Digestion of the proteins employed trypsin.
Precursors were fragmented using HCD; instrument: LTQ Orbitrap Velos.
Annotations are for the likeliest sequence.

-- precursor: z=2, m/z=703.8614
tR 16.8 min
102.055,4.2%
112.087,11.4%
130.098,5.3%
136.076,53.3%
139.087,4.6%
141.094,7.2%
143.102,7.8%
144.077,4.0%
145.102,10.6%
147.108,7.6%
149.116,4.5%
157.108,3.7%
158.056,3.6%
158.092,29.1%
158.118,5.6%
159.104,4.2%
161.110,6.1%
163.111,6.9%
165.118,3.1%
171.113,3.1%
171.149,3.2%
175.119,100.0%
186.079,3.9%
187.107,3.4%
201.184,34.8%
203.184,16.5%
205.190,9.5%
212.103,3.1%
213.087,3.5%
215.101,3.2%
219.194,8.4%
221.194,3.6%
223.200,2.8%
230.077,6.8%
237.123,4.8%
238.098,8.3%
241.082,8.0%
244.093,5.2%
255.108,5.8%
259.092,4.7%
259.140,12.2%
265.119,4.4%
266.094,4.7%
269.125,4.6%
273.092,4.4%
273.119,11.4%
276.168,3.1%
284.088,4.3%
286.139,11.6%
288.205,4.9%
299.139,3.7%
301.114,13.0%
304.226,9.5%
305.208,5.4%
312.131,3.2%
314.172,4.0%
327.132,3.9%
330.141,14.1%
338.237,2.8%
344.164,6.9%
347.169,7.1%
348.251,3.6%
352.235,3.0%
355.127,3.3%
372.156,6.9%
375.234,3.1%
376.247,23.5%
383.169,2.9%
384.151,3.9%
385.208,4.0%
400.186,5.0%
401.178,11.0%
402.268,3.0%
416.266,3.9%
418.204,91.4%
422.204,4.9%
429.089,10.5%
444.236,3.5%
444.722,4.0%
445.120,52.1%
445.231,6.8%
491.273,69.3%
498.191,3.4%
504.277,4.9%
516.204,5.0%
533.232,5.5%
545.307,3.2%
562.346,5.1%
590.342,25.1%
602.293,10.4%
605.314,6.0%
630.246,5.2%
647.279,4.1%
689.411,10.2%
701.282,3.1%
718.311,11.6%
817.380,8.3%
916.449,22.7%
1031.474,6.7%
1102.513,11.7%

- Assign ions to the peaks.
  y1 +R at 175.119; y3 +GD at 347.169; y4 +A at 418.204; y5 +D at 533.232; y6 +N at 647.279; y7 +A at 718.311; y8 +V at 817.380; y9 +V at 916.449; y10 +D at 1031.474; b1 +(itraq8)-A at 376.247; b2 +D at 491.273; b3 +V at 590.342; b4 +V at 689.411; y1-H2O at 157.108; y1-NH3 at 158.092; y2-NH3 at 273.119; y3-NH3 at 330.141; y4-NH3 at 401.178; y5-NH3 at 516.204; y6-NH3 at 630.246; y7-NH3 at 701.282; a1 at 348.251; a3 at 562.346; VA internal at 171.113; DV-CO internal at 187.107; DV internal at 215.101; ND internal at 230.077; DAG internal at 244.093; AND internal at 301.114; DVV internal at 314.172; ANDA internal at 372.156; DVVA internal at 385.208; VAND internal at 400.186; imm. R-NH3 at 112.087; tag ion at 305.208

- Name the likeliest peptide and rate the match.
  (itraq8)-ADVVANDAGDR [0.99]

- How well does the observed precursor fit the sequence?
  Error -1.5 ppm vs. calculated m/z 703.8625.

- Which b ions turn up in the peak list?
  b1, b2, b3 and b4.

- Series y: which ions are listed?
  y1, y3, y4, y5, y6, y7, y8, y9 and y10.